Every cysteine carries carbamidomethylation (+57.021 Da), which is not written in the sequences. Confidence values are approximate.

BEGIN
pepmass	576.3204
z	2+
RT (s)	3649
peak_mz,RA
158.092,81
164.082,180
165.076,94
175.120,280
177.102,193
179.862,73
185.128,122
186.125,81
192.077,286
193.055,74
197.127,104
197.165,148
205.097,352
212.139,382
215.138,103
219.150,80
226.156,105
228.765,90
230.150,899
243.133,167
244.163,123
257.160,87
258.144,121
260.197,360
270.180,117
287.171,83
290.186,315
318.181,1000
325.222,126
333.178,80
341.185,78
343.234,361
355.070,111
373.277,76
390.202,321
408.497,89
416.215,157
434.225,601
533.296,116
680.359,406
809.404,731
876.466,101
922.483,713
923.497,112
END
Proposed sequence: TKIEFVTGT(fo)K (confidence 0.70) / TKIEFVT(fo)GTK (confidence 0.15)
Localization is not certain.
Protein: SAP30-binding protein (Sap30bp, Q02614) | Position in protein: 219-228 | Measured neutral mass: 1150.626 Da
Ion assignments under the best match:
- 212.139: b2-H2O
- 215.138: int. IE-CO
- 230.150: b2
- 243.133: int. IE
- 258.144: y2-H2O
- 325.222: b3-H2O
- 333.178: y3
- 343.234: b3
- 390.202: int. IEF
- 416.215: y4-H2O
- 434.225: y4
- 533.296: y5
- 680.359: y6
- 809.404: y7
- 876.466: b8
- 922.483: y8

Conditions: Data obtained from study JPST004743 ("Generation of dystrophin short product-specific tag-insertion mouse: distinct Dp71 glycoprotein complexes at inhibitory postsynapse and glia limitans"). The sample was sourced from Mus musculus. Cleavage enzyme: trypsin. Tandem mass spectra were obtained on Q Exactive by means of HCD fragmentation.